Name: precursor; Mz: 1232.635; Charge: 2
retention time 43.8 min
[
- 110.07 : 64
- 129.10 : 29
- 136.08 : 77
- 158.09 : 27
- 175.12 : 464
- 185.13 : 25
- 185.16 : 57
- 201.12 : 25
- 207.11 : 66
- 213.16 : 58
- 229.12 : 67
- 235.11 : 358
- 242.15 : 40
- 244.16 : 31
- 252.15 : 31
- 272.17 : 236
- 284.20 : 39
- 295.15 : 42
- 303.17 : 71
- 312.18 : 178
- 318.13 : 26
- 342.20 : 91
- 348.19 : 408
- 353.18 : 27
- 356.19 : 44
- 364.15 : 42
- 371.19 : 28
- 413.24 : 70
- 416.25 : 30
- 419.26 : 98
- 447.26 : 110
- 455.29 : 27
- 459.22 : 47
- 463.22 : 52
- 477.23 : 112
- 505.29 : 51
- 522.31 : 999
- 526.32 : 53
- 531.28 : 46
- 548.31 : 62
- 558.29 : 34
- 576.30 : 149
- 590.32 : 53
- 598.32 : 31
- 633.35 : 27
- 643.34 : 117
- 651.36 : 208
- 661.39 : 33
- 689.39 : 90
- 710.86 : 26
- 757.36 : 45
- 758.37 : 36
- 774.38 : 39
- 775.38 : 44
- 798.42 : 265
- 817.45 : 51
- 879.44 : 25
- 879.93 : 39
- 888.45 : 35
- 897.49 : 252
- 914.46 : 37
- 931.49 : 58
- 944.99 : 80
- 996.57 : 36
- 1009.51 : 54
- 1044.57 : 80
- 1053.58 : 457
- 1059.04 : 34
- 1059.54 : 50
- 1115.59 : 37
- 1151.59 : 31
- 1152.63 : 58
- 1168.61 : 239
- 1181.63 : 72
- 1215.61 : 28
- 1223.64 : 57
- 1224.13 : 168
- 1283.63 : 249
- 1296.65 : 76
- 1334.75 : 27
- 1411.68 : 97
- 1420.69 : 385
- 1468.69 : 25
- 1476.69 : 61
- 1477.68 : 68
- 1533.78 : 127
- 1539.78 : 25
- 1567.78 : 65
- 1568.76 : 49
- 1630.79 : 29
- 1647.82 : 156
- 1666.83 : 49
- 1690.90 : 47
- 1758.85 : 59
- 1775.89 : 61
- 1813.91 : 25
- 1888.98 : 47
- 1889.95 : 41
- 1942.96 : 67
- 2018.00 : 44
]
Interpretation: YALVELQNLHDDGVVFEPIHR [0.99]
PTMs: none
Chemical formula: C112H170N30O33
Matched intensity: 83%
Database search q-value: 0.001
Precursor neutral mass: 2463.255 Da
Order not shown by the fragments: Y1-A2, P18-I19
Annotated peaks: y4+ 522.31; y1+ 175.12; y9+ 1053.58; b3+ 348.19; y12+ 1420.69; b2+ 235.11; y6+ 798.42; y7+ 897.49; y11+ 1283.63; y10+ 1168.61; y5+ 651.36; y2+ 312.18; prec-NH3++ 1224.13; y14+ 1647.82; b5+ 576.30; y13+ 1533.78; b4+ 447.26; a4+ 419.26; b12+ 1411.68; internal LVE 342.20; b6+ 689.39; b9+ 1044.57; y16++ 944.99; Y immonium 136.08; b11+ 1296.65; b10+ 1181.63; internal ALVE 413.24; b17+ 1942.96; internal VE 229.12; a2+ 207.11; b14+ 1567.78; H immonium 110.07; a5+ 548.31; y15+ 1775.89; y15-NH3+ 1758.85; b8+ 931.49; internal LV 213.16; internal LV-CO 185.16; y17++ 1009.51; y4-NH3+ 505.29; b7+ 817.45; y18++ M+1 1059.54; b15+ 1666.83; y16+ 1888.98; b14-H2O++ 775.38; y17+ 2018.00; internal LQN 356.19; y2-NH3+ 295.15; internal LQ 242.15; internal ALV 284.20; y15-NH3++ 879.93; y19++ 1115.59; b8-NH3+ 914.46; y15++ 888.45; b5-H2O+ 558.29; y18++ 1059.04; a6+ 661.39; y10-NH3+ 1151.59; y14-NH3+ 1630.79; internal ELQ 371.19; y5-H2O+ 633.35; internal ELQ-H2O 353.18; internal LVEL 455.29; y1-NH3+ 158.09; y12++ 710.86; internal AL 185.13; y15-H2O++ 879.44; b13+ 1468.69; b16+ 1813.91; a14+ 1539.78; internal VE-CO 201.12

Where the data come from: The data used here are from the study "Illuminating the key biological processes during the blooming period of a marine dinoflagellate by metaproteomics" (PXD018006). The sample was sourced from Prorocentrum donghaiense. Experimental condition: material: cells (field phytoplankton); setting: coastal sea, dinoflagellate bloom area; extract: tryptic peptides, high-pH reversed-phase fraction. Enzyme used for proteolysis: trypsin. Instrument: Q Exactive HF, HCD.